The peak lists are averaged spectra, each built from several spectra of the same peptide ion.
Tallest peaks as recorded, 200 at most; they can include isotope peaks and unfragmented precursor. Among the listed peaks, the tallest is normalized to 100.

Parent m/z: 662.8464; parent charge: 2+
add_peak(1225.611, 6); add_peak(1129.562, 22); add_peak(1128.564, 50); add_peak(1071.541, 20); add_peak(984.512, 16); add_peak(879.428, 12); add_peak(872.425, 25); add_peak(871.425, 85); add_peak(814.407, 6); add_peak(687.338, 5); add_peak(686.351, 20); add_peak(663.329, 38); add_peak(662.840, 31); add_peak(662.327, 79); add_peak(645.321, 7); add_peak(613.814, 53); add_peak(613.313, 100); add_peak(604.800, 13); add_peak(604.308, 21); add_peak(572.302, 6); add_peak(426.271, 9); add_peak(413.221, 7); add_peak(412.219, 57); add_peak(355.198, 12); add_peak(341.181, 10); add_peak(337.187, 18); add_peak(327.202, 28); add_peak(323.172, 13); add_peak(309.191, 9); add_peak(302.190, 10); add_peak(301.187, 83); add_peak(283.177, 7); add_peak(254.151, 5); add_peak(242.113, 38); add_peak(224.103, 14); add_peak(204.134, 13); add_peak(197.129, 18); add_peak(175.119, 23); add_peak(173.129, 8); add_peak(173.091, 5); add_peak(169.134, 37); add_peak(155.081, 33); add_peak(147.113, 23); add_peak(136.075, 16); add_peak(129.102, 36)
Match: VPGSIGQNQT[+42.0106]PGK - confident, 99%
Calculated mass: 1323.6783 Da; Matched intensity: 77%; Residues the ladder does not order: Q9-T10
Ion assignments: 613.313 (y12++) | 871.425 (y8) | 301.187 (y3) | 412.219 (internal PGSIG) | 613.814 (y12++ 13C) | 1128.564 (y11) | 242.113 (internal PGS) | 169.134 (a2) | 129.102 (y1-H2O) | 155.081 (internal PG) | 662.840 (precursor++) | 872.425 (y8 13C) | 147.113 (y1) | 1129.562 (y11 13C) | 604.308 (y12-H2O++) | 1071.541 (y10) | 686.351 (y6) | 197.129 (b2) | 984.512 (y9) | 224.103 (internal PGS-H2O) | 323.172 (b4-H2O) | 604.800 (y12-NH3++) | 204.134 (y2) | 355.198 (internal PGSI) | 302.190 (y3 13C) | 341.181 (b4) | 413.221 (internal IGQN) | 283.177 (y3-H2O) | 572.302 (y5) | 1225.611 (y12) | 814.407 (y7) | 254.151 (b3)

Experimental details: Organism(s): Escherichia coli. The data were collected using HCD fragmentation.